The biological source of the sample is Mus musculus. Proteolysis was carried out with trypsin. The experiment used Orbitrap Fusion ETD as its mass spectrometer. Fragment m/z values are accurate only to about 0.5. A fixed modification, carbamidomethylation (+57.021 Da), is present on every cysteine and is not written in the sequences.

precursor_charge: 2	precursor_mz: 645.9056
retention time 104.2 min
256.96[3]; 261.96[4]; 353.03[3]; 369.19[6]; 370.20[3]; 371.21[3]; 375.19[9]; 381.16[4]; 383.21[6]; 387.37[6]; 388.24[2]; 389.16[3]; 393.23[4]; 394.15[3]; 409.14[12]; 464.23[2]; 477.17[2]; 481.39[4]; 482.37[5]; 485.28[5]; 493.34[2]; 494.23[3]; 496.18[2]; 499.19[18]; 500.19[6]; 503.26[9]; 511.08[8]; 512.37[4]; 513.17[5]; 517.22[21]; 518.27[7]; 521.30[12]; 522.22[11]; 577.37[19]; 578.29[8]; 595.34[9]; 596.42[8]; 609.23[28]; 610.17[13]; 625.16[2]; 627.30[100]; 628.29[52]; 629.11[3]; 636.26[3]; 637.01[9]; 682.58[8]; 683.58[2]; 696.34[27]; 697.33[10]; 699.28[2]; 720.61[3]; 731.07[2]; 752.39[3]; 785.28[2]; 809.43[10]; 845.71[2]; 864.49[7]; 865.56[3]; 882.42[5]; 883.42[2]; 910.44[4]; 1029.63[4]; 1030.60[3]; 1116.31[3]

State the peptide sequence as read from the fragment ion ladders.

The precursor is at m/z 645.9056, its charge is 2+, and its neutral mass is 1289.797 Da.

With water plus a proton (19.018) as the starting point, the y ladder from the C-terminus reads:
y2 261.96: +242.94 = a gap consistent with D + K/Q, or E + N, or G + W, or R + S
y3 409.14: +147.18 = F
y4 522.22: +113.08 = L/I
y5 609.23: +87.01 = S
y6 696.34: +87.11 = S
y7 809.43: +113.09 = L/I
y8 910.44: +101.01 = T
Beyond the last y ion, up to the whole peptide (MH+): 380.36 = a gap, left open

b ladder from the N-terminus, baseline proton = 1.007:
b(n) 381.16: +380.15 = a gap, left open
b(n) 482.37: +101.21 = T
b(n) 595.34: +112.97 = L/I
b(n) 1029.63: +434.29 = a gap, left open
From the last b ion to the whole peptide (MH+, less water): 243.16 = a gap consistent with D + K/Q, or E + N, or G + W, or R + S

So far the sequence reads <380.15>TLSSLF<242.94>, with masses in place of the unread parts. Leu and Ile weigh the same, so both are written L.

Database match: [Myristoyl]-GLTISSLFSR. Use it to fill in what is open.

380.15 = [Myristoyl]-GL (calculated 380.304)
242.94 = SR (calculated 243.133)
The whole peptide comes to 1289.796 Da, against 1289.797 measured.

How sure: fairly confident, 85%
Identified fragments: 261.96 -> y2 | 409.14 -> y3 | 522.22 -> y4 | 609.23 -> y5 | 696.34 -> y6 | 809.43 -> y7 | 910.44 -> y8 | 381.16 -> b2 | 482.37 -> b3 | 595.34 -> b4 | 1029.63 -> b8 | 503.26 -> y9-H2O^2 | 464.23 -> b3-H2O | 577.37 -> b4-H2O | 864.49 -> b7-H2O | 637.01 -> prec-H2O^2 | 578.29 -> b4-H2O iso1 | 610.17 -> y5 iso1 | 697.33 -> y6 iso1 | 865.56 -> b7-H2O iso1 | 1030.60 -> b8 iso1